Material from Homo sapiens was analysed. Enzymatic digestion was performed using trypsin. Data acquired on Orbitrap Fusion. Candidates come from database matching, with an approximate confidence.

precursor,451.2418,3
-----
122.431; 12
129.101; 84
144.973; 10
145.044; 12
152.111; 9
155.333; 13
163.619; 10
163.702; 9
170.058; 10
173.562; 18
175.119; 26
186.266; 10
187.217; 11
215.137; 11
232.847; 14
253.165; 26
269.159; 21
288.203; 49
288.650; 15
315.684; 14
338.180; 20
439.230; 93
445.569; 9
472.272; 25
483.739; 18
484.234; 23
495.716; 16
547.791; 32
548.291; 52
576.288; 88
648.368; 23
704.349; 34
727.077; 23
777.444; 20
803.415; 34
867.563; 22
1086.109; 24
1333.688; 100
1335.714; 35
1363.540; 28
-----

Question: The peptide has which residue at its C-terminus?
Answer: Arginine, written R.

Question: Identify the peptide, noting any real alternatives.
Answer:
* SGLKYVQHTYR [99%]

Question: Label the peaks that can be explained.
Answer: y_1 at 175.119 | y_2 at 338.180 | y_3 at 439.230 | y_4 at 576.288 | y_4++ at 288.650 | y_5 at 704.349 | y_6 at 803.415 | y_7++ at 483.739 | y_8++ at 547.791 | b_6 at 648.368 | b_6-H2O++ at 315.684 | prec-NH3+++ at 445.569